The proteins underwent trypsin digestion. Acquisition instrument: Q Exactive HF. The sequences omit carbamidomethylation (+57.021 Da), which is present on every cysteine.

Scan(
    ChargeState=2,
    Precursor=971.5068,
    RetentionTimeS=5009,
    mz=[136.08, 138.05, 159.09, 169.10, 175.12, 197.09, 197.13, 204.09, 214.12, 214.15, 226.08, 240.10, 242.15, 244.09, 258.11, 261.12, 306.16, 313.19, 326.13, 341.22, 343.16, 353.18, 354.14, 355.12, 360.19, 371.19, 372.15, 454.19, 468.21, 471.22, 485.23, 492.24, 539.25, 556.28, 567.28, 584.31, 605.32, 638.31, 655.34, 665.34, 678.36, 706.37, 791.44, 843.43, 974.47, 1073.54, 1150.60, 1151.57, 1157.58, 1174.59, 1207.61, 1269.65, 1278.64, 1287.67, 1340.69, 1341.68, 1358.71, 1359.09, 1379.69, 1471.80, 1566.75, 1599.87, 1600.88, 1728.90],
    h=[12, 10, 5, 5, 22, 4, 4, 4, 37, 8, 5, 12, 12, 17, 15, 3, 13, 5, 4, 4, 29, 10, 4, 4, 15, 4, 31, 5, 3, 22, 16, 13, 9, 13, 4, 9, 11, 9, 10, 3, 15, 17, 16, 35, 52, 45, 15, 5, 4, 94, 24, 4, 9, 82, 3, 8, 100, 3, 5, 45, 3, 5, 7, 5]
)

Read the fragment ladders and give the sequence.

Precursor m/z = 971.5068, charge = 2+, neutral mass = 1940.999 Da.

y ladder from the C-terminus, baseline water + proton = 19.018:
y1 175.12: +156.10 = R
y2 306.16: +131.04 = M
y3 492.24: +186.08 = W
y4 605.32: +113.08 = L/I
y5 706.37: +101.05 = T
y6 843.43: +137.06 = H
y7 974.47: +131.04 = M
y8 1073.54: +99.07 = V
y9 1174.59: +101.05 = T
y10 1287.67: +113.08 = L/I
y11 1358.71: +71.04 = A
y12 1471.80: +113.09 = L/I
y14 1728.90: +257.10 = a gap, perhaps A + W, or C(+57.02) + P, or E + Q
Intact peptide (MH+) less the final y ion: 213.11 = a gap, perhaps G + R, or N + V

b ladder, read from the N-terminal end, beginning with a proton (1.007):
b2 214.12: +213.11 = a gap, perhaps G + R, or N + V
b3 343.16: +129.04 = E
b4 471.22: +128.06 = Q
b5 584.31: +113.09 = L/I
b6 655.34: +71.03 = A

These singly charged ions give only part of the sequence: [213.11 Da]EQLALTVMHTLWMR. Any L could be I.

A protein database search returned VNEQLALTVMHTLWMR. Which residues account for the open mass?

VN accounts for the 213.11 gap (calc. 213.111).
Calculated mass 1940.996 Da; observed 1940.999 Da.

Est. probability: 99%
Fragment ions:
159.09	imm. W
175.12	y1
197.09	b2-NH3
214.12	b2
214.15	internal QL-CO
226.08	internal NE-H2O
240.10	internal EQ-H2O
242.15	internal QL
244.09	internal NE
258.11	internal EQ
306.16	y2
313.19	internal QLA
326.13	b3-NH3
343.16	b3
353.18	internal EQL-H2O
371.19	internal EQL
372.15	internal NEQ
454.19	b4-NH3
471.22	b4
485.23	internal NEQL
492.24	y3
567.28	b5-NH3
584.31	b5
605.32	y4
638.31	b6-NH3
655.34	b6
706.37	y5
843.43	y6
974.47	y7
1073.54	y8
1174.59	y9
1269.65	y10-H2O
1287.67	y10
1340.69	y11-H2O
1341.68	y11-NH3
1358.71	y11
1471.80	y12
1728.90	y14